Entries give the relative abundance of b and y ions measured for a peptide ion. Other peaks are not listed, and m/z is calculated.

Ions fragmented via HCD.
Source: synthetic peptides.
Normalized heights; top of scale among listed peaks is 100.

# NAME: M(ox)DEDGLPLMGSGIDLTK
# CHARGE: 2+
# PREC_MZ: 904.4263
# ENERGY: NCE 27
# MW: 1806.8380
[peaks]
147.113|1.7 (y1)
248.160|2.5 (y2)
263.070|8.8 (b2)
361.245|1.3 (y3)
392.112|6.2 (b3)
476.271|3.4 (y4)
507.139|5.7 (b4)
564.161|8.9 (b5)
566.308|4.7 (y11^2)
646.377|3.5 (y6)
677.245|14.0 (b6)
733.409|2.7 (y7)
790.430|15.4 (y8)
887.382|2.4 (b8)
921.471|11.6 (y9)
1018.422|1.5 (b9)
1034.555|3.3 (y10)
1131.608|100.0 (y11)
1244.692|3.1 (y12)
1301.713|5.7 (y13)
1416.740|5.5 (y14)
$$$$

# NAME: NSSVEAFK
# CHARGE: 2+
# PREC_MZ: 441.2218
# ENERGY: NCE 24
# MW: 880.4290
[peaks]
147.113|13.3 (y1)
202.082|43.1 (b2)
289.114|2.4 (b3)
294.181|16.3 (y2)
297.168|3.0 (y5^2)
340.684|1.0 (y6^2)
365.218|22.4 (y3)
384.200|5.2 (y7^2)
388.183|0.9 (b4)
494.261|42.0 (y4)
588.262|0.5 (b6)
593.329|46.6 (y5)
680.361|100.0 (y6)
735.331|0.2 (b7)
767.393|35.7 (y7)
$$$$

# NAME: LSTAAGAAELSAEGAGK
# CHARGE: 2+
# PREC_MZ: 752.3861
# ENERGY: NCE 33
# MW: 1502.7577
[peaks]
147.113|26.2 (y1)
201.123|22.1 (b2)
204.134|10.1 (y2)
332.193|29.3 (y4)
373.208|6.7 (b4)
461.235|9.3 (y5)
532.273|20.7 (y6)
572.304|11.1 (b7)
619.305|41.1 (y7)
643.341|14.8 (b8)
732.389|33.4 (y8)
861.431|28.9 (y9)
932.468|54.3 (y10)
1003.505|31.5 (y11)
1060.527|100.0 (y12)
1131.564|59.1 (y13)
1202.601|15.1 (y14)
$$$$

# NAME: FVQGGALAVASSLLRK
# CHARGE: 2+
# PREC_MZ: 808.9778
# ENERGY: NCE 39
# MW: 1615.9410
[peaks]
147.113|51.6 (y1)
247.144|19.8 (b2)
703.446|32.5 (y6)
774.483|67.4 (y7)
873.552|57.7 (y8)
944.589|91.8 (y9)
1057.673|58.6 (y10)
1128.710|21.5 (y11)
1185.731|35.3 (y12)
1242.753|100.0 (y13)
1370.811|53.2 (y14)
$$$$